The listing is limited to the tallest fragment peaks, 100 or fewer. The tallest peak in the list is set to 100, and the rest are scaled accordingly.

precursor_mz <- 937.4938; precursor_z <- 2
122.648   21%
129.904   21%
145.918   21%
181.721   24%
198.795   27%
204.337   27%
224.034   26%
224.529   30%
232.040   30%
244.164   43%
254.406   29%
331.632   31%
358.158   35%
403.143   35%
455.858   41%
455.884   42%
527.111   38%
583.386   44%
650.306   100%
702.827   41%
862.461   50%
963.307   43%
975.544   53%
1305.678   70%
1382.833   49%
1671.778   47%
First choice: VLDELEEALLVSDFGPK
Assignment confidence: strong
Modifications: none; Chemical formula: C85H136N18O29; Monoisotopic mass: 1872.9721 Da; Precursor mass error: +0.5 ppm; Explained intensity: 28%; Backbone bonds with an ion: 4 of 16
Fragment annotation: 244.164 -> y2 | 650.306 -> y6 | 862.461 -> y8 | 975.544 -> y9 | 358.158 -> LDE internal

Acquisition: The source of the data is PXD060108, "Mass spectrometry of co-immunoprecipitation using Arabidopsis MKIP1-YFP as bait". The sample under study is from Arabidopsis thaliana. Co-immunoprecipitation with anti-YFP beads coupled to shotgun proteomics was used to identify proteins bound to the plastid protein MKIP1 in Arabidopsis lines expressing MKIP1-YFP, with untransformed wild-type (Col-0) plants as controls. Three independent experiments with multiple replicate plants were analysed separately. Conditions of this sample: strain: Col-0; extract: anti-YFP co-immunoprecipitate. Proteins were proteolysed with trypsin. Spectra from Q Exactive. The peak lists were processed by MaxQuant, which moves fragments of known charge to their 1+ m/z.